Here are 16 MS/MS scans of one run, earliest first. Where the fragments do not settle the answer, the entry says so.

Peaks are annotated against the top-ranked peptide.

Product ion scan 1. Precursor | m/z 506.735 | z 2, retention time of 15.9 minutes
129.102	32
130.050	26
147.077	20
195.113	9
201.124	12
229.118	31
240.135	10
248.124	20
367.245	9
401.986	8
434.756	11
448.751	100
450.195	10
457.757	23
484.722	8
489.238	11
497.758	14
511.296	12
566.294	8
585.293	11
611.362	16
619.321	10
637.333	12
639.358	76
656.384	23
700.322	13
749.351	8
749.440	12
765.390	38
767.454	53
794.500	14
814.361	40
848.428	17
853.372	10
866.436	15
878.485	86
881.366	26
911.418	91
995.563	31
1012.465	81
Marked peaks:
  585.293 y_5
  700.322 y_6 +D
  814.361 y_7 +N
  911.418 y_8 +P
  881.366 b_8
  853.372 a_8
  1012.465 parent
Interpretation: TPNDGRCHL - 95%
Observed mass: 1011.455 Da
Probable second peptide in the scan: RPISGQKEV, 2+, precursor 507.29. Ions: b_3 367.245, b_5 511.296, b_6 639.358, b_7 767.454

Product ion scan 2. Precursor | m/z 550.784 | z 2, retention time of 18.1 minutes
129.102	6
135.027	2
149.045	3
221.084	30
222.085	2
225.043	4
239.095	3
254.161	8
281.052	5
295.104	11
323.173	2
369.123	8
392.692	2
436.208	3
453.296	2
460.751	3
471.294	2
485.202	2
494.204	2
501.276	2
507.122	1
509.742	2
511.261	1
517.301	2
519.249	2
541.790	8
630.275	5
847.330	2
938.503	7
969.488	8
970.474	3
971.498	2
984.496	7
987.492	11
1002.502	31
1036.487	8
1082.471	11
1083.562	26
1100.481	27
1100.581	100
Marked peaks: no ion series assigned
Interpretation: unknown
Observed mass: 1099.553 Da

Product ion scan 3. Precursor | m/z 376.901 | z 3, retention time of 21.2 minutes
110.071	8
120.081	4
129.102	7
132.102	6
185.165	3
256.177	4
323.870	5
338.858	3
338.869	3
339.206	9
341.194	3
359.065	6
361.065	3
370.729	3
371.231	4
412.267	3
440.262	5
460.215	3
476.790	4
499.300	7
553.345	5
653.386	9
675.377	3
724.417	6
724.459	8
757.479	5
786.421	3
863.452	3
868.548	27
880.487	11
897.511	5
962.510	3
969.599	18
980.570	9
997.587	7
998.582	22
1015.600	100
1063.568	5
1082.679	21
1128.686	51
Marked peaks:
  132.102 y_1 +L
  256.177 b_2 +RV
  370.729 b_6^2
  868.548 b_7 +K
  997.587 b_8 +E
  499.300 b_8^2
  371.231 y_3-H2O
  120.081 b_2-NH3^2
  980.570 b_8-NH3
  969.599 a_8
  1128.686 parent
Interpretation: RVTQVRKEL - 80%; else other - 20%
Observed mass: 1127.681 Da

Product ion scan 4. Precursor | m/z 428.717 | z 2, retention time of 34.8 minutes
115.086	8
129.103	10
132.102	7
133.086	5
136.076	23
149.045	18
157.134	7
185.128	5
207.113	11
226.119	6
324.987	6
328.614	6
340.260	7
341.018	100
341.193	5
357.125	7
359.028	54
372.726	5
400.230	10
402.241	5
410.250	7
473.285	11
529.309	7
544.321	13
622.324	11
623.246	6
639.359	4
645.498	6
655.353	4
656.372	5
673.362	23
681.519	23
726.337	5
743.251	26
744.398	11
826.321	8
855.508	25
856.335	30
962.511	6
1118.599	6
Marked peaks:
  132.102 y_1 +L
  622.324 b_6
  207.113 a_2
  136.076 imm(Y)
Interpretation: YASTAKCL - 35%; else other - 65%
Observed mass: 855.419 Da

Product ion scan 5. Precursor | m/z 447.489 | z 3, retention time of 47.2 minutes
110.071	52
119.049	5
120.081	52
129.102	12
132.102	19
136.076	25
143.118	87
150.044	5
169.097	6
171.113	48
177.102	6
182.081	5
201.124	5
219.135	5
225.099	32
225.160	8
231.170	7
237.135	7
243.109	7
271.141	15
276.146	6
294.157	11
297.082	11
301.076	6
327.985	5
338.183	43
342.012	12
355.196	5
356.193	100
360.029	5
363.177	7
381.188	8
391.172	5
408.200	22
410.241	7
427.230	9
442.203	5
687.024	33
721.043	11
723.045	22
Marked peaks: no ion series assigned
Interpretation: unidentified
Observed mass: 1339.445 Da

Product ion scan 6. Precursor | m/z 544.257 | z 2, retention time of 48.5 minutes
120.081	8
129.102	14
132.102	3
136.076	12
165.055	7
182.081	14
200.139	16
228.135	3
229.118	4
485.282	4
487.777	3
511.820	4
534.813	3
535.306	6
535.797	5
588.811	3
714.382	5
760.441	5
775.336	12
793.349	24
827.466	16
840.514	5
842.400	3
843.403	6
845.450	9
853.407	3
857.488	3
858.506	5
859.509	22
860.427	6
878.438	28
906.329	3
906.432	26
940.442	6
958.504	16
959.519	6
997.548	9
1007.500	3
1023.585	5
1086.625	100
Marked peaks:
  182.081 y_1 +Y
  853.407 y_7
  940.442 y_8 +S
  793.349 b_7
  906.432 b_8 +I
  775.336 b_7-H2O
  878.438 a_8
  120.081 imm(F)
  136.076 imm(Y)
Interpretation: FSEREGSIY - 95%
Observed mass: 1086.499 Da

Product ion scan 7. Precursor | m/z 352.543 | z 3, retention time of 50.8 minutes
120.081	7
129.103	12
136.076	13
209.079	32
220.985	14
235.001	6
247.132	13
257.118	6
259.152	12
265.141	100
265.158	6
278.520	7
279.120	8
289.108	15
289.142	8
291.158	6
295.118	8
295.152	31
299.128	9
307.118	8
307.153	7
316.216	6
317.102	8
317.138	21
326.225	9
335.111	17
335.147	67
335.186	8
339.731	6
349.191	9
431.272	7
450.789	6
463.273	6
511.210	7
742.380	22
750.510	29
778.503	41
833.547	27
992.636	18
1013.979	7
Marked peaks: no ion series assigned
Interpretation: none found
Observed mass: 1054.607 Da

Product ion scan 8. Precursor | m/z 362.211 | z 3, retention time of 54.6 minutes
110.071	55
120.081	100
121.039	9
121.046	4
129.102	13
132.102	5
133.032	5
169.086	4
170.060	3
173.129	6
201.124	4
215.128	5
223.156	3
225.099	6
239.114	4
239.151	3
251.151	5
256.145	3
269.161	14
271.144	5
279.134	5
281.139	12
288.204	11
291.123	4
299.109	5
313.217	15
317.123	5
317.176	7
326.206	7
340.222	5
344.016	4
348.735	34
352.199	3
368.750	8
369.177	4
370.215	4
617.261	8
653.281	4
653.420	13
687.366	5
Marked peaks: no ion series assigned
Interpretation: unidentified
Observed mass: 1083.611 Da

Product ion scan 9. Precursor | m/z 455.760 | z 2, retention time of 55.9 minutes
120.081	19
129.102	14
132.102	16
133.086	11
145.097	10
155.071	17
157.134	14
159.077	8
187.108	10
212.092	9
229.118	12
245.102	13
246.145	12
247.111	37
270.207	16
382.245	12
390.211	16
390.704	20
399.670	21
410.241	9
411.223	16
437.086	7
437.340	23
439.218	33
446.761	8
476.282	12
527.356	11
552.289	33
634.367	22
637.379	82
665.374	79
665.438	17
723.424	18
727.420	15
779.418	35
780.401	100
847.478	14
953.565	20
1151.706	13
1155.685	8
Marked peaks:
  132.102 y_1 +L
  246.145 y_2 +N
  552.289 b_6
  665.374 b_7 +L
  779.418 b_8 +N
  390.211 b_8^2
  229.118 y_2-NH3
  637.379 a_7
Interpretation: SPRGPGLNL - 75%; else other - 25%
Observed mass: 909.505 Da

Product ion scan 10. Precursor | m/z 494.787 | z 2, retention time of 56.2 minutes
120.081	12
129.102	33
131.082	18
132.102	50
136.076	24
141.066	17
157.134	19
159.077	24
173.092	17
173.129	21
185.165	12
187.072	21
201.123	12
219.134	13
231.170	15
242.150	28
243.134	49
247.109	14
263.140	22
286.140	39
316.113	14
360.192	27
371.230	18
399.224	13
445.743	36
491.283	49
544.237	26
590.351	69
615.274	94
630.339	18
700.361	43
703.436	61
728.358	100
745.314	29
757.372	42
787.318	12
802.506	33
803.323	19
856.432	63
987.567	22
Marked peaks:
  132.102 y_1 +L
  491.283 y_5
  590.351 y_6 +V
  703.436 y_7 +L
  802.506 y_8 +V
  187.072 b_2 +GE
  286.140 b_3 +V
  399.224 b_4 +L
  159.077 a_2
  371.230 a_4
Interpretation: GEVLVSSGKL - 95%
Observed mass: 987.559 Da

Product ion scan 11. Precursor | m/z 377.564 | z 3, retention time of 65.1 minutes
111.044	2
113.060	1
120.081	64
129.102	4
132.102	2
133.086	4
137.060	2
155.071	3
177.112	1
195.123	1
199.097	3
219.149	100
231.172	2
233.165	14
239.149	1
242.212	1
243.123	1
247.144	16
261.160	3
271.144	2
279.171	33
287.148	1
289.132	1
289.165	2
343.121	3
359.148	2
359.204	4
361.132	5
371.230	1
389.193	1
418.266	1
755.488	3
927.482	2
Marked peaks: no ion series assigned
Interpretation: unassigned
Observed mass: 1129.670 Da

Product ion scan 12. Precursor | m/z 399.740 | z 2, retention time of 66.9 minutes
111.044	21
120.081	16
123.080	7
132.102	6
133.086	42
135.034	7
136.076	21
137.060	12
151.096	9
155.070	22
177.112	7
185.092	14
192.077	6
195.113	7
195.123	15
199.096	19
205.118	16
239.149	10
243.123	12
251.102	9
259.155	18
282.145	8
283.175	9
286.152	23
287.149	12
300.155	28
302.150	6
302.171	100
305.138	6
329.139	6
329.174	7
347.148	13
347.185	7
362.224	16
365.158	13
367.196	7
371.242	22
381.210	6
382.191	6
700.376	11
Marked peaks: no ion series assigned
Interpretation: no confident match
Observed mass: 797.465 Da

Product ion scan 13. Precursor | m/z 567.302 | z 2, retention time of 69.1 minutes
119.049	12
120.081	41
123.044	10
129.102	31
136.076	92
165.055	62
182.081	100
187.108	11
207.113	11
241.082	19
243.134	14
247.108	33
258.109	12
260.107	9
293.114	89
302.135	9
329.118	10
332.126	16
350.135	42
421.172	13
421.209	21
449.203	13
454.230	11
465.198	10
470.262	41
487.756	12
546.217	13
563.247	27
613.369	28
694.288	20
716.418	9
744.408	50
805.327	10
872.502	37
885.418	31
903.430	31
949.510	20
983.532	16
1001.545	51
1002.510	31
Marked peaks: no ion series assigned
Interpretation: no confident match
Observed mass: 1132.589 Da

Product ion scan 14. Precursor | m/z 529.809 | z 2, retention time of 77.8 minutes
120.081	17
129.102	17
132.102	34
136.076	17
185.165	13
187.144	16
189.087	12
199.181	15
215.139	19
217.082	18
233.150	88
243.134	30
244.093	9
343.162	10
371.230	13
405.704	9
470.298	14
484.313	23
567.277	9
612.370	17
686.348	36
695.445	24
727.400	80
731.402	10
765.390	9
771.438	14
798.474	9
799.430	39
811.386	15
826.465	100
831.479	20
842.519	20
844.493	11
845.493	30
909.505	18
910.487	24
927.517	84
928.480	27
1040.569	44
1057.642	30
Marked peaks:
  132.102 y_1 +L
  233.150 y_2 +T
  371.230 b_3 +KEI
  484.313 b_4 +I
  612.370 b_5 +Q
  727.400 b_6 +D
  826.465 b_7 +V
  927.517 b_8 +T
  215.139 y_2-H2O
  909.505 b_8-H2O
  910.487 b_8-NH3
  798.474 a_7
  243.134 internal-EI
  244.093 internal-QD
  343.162 internal-QDV
Interpretation: KEIIQDVTL - 98%
Observed mass: 1057.603 Da

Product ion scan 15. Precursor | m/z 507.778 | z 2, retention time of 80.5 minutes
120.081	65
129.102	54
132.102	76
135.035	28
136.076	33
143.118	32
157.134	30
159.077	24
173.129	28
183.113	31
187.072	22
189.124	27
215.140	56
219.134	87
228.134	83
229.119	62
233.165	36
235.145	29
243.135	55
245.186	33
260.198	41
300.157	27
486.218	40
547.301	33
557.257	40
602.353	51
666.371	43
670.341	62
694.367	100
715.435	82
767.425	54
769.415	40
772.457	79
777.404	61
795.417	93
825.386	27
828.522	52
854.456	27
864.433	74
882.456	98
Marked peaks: no ion series assigned
Interpretation: no peptide assigned
Observed mass: 1013.541 Da

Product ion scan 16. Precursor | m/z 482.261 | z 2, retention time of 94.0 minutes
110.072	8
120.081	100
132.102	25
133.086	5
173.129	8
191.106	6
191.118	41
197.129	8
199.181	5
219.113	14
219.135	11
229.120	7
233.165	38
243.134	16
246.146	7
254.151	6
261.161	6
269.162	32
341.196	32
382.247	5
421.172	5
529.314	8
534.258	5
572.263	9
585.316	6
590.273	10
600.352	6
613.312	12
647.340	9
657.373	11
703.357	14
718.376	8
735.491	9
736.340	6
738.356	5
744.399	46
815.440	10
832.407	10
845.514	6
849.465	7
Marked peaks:
  132.102 y_1 +L
  246.146 y_2 +N
  590.273 y_6
  703.357 y_7 +I
  261.161 b_2 +FI
  647.340 b_6
  718.376 b_7 +A
  832.407 b_8 +N
  229.120 y_2-NH3
  572.263 y_6-H2O
  233.165 a_2
  120.081 imm(F)
Interpretation: FIISDAANL - 85%; else other - 15%
Observed mass: 962.507 Da
Probable second peptide in the scan: FASGAFLHI, 2+, precursor 481.76. Ions: b_2 219.113, y_2 269.162, y_3 382.247, y_4 529.314, y_5 600.352, y_6 657.373, y_7 744.399, y_8 815.440

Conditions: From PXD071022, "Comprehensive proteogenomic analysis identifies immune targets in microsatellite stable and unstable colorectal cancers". Species sampled: Homo sapiens. Sample details: material: primary tumor tissue (colon); clinical group: colorectal adenocarcinoma; extract: HLA class I peptides (W6/32 immunoprecipitation). The peptides under study were measured in the absence of a protease digestion step. Data were collected on Orbitrap Ascend.